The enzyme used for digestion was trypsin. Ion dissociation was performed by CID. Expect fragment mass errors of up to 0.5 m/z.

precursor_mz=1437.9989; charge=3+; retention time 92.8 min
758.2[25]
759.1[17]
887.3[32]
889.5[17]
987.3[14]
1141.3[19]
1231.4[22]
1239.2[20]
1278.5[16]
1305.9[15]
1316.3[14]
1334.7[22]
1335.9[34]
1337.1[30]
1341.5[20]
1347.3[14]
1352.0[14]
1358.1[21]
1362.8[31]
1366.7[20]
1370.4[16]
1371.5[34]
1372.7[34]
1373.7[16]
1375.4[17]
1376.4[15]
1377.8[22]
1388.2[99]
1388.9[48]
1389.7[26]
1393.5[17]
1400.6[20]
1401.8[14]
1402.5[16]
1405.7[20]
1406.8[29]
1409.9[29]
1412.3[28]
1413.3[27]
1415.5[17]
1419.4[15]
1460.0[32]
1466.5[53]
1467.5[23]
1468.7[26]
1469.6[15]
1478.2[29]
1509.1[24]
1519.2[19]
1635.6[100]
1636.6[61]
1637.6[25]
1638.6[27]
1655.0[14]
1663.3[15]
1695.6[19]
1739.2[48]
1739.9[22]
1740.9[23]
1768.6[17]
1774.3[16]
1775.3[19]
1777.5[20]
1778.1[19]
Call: EM(ox)QENDASMQNVVFDYLHATAFQ(deam)GTPLAQAVEGPSENVR as its M+1 isotope, 0.25 / EM(ox)Q(deam)ENDASMQNVVFDYLHATAFQGTPLAQAVEGPSENVR as its M+1 isotope, 0.10 / none of these, 0.65
Explained peaks (best match): y7 758.2, y8 887.3, y22^2+ 1141.3, b24^2+ 1372.7, b12-18 1375.4, b12-18 13C 1376.4, b12 1393.5, y27^2+ 1460.0, y14 1466.5, y14 13C 1467.5, y28^2+ 1509.1, b27-18^2+ 1519.2, b30^2+ 1663.3, y31^2+ 1695.6, y32^2+ 1739.2, y33^2+ 1775.3, b32^2+ 1777.5